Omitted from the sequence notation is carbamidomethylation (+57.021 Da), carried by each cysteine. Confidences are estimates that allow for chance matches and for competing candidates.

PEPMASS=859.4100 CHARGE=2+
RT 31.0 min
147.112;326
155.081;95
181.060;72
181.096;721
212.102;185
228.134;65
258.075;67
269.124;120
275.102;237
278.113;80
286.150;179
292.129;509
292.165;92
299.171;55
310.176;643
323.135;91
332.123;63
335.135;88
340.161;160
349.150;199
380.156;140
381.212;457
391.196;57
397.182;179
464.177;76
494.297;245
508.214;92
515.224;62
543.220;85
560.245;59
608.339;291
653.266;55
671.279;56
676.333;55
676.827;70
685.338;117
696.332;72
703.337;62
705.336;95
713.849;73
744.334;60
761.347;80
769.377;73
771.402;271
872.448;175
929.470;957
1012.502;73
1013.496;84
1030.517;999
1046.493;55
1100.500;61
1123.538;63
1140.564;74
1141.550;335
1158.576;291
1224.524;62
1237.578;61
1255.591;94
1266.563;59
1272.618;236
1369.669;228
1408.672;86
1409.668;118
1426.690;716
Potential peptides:
1) YQGPNQTGTYNLAYK (0.99)
Mass error: -3.1 ppm
Intensity explained: 80%
Bonds covered: 13 of 14
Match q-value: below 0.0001
Source protein: TonB-dependent receptor, plug (Fjoh_0252, A5FND7)
Residues: 351-365
Protein's organism: Flavobacterium johnsoniae
Peak identities: 147.112 (y1), 155.081 (internal GP), 212.102 (internal PN), 228.134 (internal NL), 269.124 (internal GPN), 275.102 (b2-NH3), 278.113 (internal YN), 292.129 (b2), 292.165 (y2-H2O), 299.171 (internal NLA), 310.176 (y2), 332.123 (b3-NH3), 340.161 (internal PNQ), 349.150 (b3), 381.212 (y3), 391.196 (internal YNL), 397.182 (internal QGPN), 494.297 (y4), 543.220 (b5-NH3), 560.245 (b5), 608.339 (y5), 671.279 (b6-NH3), 676.333 (y12-H2O(2+)), 676.827 (y12-NH3(2+)), 685.338 (y12(2+)), 705.336 (y13-NH3(2+)), 713.849 (y13(2+)), 771.402 (y6), 872.448 (y7), 929.470 (y8), 1012.502 (y9-H2O), 1013.496 (y9-NH3), 1030.517 (y9), 1140.564 (y10-H2O), 1141.550 (y10-NH3), 1158.576 (y10), 1224.524 (b11), 1255.591 (y11-NH3), 1272.618 (y11), 1369.669 (y12), 1409.668 (y13-NH3), 1426.690 (y13)

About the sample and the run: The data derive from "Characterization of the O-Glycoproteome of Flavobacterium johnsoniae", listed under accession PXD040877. Sample origin: Flavobacterium johnsoniae UW101. Recorded for this sample: strain: UW101; extract: SDS-PAGE gel bands, trypsin digest. The proteins underwent trypsin digestion. Instrument for these spectra: Orbitrap Fusion Lumos.